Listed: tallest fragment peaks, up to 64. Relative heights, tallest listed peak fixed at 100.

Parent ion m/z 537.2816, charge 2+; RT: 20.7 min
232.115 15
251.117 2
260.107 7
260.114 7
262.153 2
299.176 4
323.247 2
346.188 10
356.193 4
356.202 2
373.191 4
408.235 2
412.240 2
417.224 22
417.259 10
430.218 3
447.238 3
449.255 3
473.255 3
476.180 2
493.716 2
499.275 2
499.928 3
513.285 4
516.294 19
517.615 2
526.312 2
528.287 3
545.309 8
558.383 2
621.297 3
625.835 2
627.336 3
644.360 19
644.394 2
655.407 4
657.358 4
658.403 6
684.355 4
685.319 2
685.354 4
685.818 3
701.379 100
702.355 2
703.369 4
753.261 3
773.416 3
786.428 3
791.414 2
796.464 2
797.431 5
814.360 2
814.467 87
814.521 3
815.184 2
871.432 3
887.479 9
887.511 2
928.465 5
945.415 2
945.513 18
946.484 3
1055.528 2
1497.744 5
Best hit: [+57.0215]-AMIGQVAGGGR
Certainty: 85%
Not ruled out: none
Modifications: carbamidomethylation on the N-terminus; Formula: C43H76N16O14S; Theoretical neutral mass: 1072.5448 Da; Precursor error: +3.6 ppm; Share of listed intensity explained: 70%; Cleavages seen: 7 of 10; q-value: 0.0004; Observed mass: 1072.549 Da; Residues the ladder does not order: G8-R11
Fragment annotation:
- a2, 232.115
- b2, 260.107
- int IGQ, 299.176
- y4, 346.188
- b3, 373.191
- y5, 417.224
- b4, 430.218
- y10²⁺, 473.255
- y6-NH3, 499.275
- y6, 516.294
- parent-H2O²⁺, 528.287
- y7-NH3, 627.336
- y7, 644.360
- b6, 657.358
- y8-NH3, 684.355
- y8, 701.379
- y9-NH3, 797.431
- y9, 814.467
- y10-NH3, 928.465
- y10, 945.513

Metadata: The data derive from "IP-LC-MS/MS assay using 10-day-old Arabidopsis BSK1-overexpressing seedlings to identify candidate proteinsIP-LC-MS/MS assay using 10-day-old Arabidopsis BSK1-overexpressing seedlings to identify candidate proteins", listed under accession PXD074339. The origin of the sample is Arabidopsis thaliana. Recorded for this sample: material: seedlings; time: 10 days; extract: anti-GFP immunoprecipitation. The proteins were cleaved with trypsin. Fragmentation: CID; instrument: timsTOF Pro.